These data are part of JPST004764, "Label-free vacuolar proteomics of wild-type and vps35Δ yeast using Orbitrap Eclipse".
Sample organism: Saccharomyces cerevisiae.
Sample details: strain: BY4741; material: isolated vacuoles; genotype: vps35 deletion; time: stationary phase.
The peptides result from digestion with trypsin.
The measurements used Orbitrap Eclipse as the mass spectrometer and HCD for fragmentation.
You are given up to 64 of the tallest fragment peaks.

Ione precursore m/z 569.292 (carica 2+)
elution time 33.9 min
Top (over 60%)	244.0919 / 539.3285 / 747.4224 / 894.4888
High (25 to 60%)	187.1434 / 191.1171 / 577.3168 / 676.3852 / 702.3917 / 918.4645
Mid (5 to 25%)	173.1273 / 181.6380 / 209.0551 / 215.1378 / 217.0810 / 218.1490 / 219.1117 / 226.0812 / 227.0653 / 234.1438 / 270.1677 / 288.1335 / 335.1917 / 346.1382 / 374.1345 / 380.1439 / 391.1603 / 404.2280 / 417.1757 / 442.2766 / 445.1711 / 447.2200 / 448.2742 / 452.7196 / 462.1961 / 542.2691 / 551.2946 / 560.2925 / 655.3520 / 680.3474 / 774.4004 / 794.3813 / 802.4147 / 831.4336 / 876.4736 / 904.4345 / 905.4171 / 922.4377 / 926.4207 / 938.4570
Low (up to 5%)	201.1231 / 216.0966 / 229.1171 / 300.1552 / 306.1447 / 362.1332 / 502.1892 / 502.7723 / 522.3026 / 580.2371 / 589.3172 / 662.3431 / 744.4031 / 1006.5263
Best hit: DQFAVEITSK [very strong, 99%]
Modified residues: none; Matched intensity: 59%; Bond coverage: 7 of 9; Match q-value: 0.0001; Protein match: NADPH--cytochrome P450 reductase (NCP1, P16603); Protein positions: 395-404; Organism: Saccharomyces cerevisiae; Observed mass: 1136.569 Da
Peak labels:
  894.4888 y8
  244.0919 b2
  747.4224 y7
  187.1434 internal-IT-28
  676.3852 y6
  577.3168 y5
  191.1171 internal-FA-28
  335.1917 y3
  227.0653 b2-17
  391.1603 b3
  219.1117 internal-FA
  448.2742 y4
  226.0812 b2-18
  374.1345 b3-17
  234.1438 y2
  215.1378 internal-IT
  904.4345 b8
  876.4736 y8-18
  445.1711 b4-17
  447.2200 internal-FAVE
  462.1961 b4
  216.0966 a2
  502.7723 y9-18(2+)
  300.1552 internal-AVE
  201.1231 internal-VE-28
  229.1171 internal-VE